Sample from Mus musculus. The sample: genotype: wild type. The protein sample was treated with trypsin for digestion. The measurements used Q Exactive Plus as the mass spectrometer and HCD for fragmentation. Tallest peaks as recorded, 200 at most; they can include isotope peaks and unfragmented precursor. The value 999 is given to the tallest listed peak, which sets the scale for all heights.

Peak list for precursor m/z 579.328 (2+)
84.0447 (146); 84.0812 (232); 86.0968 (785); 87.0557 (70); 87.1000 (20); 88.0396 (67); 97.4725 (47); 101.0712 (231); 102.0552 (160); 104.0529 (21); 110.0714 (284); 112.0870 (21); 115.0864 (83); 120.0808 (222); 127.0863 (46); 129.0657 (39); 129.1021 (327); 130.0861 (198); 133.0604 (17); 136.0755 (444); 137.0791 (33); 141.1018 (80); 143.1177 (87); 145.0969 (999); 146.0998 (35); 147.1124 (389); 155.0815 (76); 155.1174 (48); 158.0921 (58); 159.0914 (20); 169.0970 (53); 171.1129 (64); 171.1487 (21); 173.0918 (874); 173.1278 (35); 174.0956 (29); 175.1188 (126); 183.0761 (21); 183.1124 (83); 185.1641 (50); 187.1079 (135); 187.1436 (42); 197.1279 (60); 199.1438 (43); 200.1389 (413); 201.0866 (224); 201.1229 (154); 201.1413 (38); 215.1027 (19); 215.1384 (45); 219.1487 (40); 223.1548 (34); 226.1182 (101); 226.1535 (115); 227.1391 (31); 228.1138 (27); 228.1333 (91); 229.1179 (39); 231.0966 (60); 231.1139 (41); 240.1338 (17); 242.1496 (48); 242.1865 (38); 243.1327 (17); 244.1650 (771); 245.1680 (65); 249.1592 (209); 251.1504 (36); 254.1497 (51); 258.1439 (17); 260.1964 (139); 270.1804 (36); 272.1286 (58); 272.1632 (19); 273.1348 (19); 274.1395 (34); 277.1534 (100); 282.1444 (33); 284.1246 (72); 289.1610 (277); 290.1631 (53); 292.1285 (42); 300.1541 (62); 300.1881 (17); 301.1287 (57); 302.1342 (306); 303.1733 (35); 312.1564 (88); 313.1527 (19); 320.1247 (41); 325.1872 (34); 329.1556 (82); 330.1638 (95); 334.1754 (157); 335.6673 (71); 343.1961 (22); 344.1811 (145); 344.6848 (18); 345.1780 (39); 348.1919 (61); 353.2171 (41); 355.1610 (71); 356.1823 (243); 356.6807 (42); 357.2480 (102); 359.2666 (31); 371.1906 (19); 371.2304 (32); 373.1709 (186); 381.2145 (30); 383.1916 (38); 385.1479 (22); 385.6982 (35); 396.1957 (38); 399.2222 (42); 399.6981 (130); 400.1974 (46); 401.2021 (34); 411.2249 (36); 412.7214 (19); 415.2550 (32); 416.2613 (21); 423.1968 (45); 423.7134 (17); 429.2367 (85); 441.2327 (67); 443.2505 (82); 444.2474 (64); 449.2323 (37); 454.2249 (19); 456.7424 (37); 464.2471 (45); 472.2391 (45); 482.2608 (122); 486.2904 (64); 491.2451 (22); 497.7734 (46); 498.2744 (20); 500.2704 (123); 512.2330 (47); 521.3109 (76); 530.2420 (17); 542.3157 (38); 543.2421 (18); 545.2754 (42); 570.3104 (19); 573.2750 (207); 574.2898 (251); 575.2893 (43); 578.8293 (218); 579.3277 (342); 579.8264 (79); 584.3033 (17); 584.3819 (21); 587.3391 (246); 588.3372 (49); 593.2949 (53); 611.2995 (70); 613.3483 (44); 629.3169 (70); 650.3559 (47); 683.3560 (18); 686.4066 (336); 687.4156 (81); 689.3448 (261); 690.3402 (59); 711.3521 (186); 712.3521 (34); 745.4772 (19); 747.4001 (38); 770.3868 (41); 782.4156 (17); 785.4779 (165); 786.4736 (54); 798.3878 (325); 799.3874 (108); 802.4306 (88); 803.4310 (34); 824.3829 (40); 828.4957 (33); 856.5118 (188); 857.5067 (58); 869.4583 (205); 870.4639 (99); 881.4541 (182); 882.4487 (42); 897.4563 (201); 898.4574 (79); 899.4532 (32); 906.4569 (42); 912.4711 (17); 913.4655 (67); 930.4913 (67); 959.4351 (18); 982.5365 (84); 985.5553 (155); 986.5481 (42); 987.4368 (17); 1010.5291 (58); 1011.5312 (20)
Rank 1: TAEAVVTEIPK (0.99)
PTMs: none; Chemical formula: C51H88N12O18; Monoisotopic mass: 1156.6340 Da; Matched intensity: 42%; Taxon: Mus musculus; Neutral mass: 1156.641 Da
Explained peaks: 84.0447 -> immonium E-H2O, 84.0812 -> immonium K-NH3, 86.0968 -> immonium L/I, 87.1000 -> immonium L/I 13C, 102.0552 -> immonium E, 129.1021 -> y(1)-H2O+, 130.0861 -> y(1)-NH3+, 145.0969 -> a(2)+, 146.0998 -> a(2)+ 13C, 147.1124 -> y(1)+, 155.0815 -> b(2)-H2O+, 173.0918 -> b(2)+, 174.0956 -> b(2)+ 13C, 226.1535 -> y(2)-H2O+, 227.1391 -> y(2)-NH3+, 244.1650 -> y(2)+, 245.1680 -> y(2)+ 13C, 270.1804 -> AVV internal, 274.1395 -> a(3)+, 282.1444 -> EAV-H2O internal, 284.1246 -> b(3)-H2O+, 300.1541 -> EAV internal, 302.1342 -> b(3)+, 312.1564 -> VTE-H2O internal, 330.1638 -> VTE internal, 344.1811 -> TEI internal, 345.1780 -> a(4)+, 355.1610 -> b(4)-H2O+, 357.2480 -> y(3)+, 371.1906 -> AEAV internal, 371.2304 -> AVVT internal, 373.1709 -> b(4)+, 399.2222 -> EAVV internal, 429.2367 -> VVTE internal, 441.2327 -> TEIP internal, 443.2505 -> VTEI internal, 444.2474 -> a(5)+, 454.2249 -> b(5)-H2O+, 472.2391 -> b(5)+, 486.2904 -> y(4)+, 587.3391 -> y(5)+, 588.3372 -> y(5)+ 13C, 686.4066 -> y(6)+, 687.4156 -> y(6)+ 13C, 785.4779 -> y(7)+, 856.5118 -> y(8)+, 985.5553 -> y(9)+